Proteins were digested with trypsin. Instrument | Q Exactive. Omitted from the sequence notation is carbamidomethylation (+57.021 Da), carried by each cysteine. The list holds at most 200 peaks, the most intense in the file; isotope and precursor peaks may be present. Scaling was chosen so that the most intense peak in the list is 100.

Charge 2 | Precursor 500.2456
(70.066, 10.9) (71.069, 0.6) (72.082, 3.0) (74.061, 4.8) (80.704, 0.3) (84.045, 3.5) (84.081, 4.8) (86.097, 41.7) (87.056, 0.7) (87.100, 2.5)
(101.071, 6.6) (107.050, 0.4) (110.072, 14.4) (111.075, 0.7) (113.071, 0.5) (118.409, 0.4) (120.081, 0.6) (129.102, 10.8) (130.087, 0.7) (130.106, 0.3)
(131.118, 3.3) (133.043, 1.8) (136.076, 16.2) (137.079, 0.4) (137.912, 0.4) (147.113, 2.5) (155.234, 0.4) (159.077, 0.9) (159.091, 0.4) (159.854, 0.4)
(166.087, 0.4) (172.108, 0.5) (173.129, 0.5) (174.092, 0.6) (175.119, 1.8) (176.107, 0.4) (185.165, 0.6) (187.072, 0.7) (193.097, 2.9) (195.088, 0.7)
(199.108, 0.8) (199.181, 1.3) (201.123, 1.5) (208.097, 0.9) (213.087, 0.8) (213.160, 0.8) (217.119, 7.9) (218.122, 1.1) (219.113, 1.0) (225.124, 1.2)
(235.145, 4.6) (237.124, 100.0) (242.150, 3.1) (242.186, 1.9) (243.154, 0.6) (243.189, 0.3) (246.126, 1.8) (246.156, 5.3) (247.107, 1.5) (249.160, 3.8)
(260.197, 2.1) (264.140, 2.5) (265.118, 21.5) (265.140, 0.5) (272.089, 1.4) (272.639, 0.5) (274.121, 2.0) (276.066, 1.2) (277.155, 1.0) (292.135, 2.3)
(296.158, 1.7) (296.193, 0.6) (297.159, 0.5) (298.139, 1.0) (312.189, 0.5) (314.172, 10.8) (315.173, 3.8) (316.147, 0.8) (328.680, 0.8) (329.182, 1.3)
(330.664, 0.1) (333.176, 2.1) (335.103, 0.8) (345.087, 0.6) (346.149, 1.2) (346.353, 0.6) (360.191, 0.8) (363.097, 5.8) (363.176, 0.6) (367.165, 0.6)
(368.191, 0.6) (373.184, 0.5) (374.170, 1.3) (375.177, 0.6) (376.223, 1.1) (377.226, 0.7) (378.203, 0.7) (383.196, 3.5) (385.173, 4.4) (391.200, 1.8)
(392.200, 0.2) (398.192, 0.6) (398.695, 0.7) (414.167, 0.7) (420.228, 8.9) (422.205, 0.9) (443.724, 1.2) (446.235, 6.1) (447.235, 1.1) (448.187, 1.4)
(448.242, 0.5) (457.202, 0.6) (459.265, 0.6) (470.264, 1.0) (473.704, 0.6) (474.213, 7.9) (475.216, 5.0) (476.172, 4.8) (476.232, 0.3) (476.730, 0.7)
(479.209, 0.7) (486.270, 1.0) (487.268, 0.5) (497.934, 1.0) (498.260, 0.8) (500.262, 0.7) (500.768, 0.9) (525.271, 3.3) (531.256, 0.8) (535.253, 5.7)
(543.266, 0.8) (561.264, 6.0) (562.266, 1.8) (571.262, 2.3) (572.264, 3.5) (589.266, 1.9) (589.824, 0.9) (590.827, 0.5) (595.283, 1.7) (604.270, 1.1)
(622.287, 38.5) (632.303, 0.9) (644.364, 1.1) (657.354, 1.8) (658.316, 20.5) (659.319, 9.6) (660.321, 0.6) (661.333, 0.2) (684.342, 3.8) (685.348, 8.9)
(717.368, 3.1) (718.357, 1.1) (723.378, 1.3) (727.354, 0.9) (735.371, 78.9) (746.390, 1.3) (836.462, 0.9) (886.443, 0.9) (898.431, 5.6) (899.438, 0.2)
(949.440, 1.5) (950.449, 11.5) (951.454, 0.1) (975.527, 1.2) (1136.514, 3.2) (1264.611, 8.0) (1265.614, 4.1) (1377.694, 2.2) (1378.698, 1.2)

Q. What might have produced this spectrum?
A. TYLSDCLK
ID confidence: very strong
Other candidates: n/a

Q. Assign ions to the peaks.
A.
mz,ion
74.061,a1
84.081,Imm-K-NH3
86.097,Imm-L/I
87.100,Imm-L/I M+1
129.102,y1-H2O
130.087,y1-NH3
130.106,y1-H2O M+1
133.043,Imm-C(cam)
136.076,Imm-Y
137.079,Imm-Y M+1
147.113,y1
173.129,int. LS-CO
201.123,int. LS
237.124,a2
242.186,y2-H2O
243.189,y2-H2O M+1
246.126,int. CL-CO
247.107,b2-H2O
249.160,int. YL-CO
260.197,y2
265.118,b2
274.121,int. CL
276.066,int. DC
277.155,int. YL
345.087,int. SDC-H2O
360.191,b3-H2O
363.097,int. SDC
368.191,y6 2+
378.203,b3
420.228,y3
535.253,y4
604.270,y5-H2O
622.287,y5
735.371,y6
898.431,y7
899.438,y7 M+1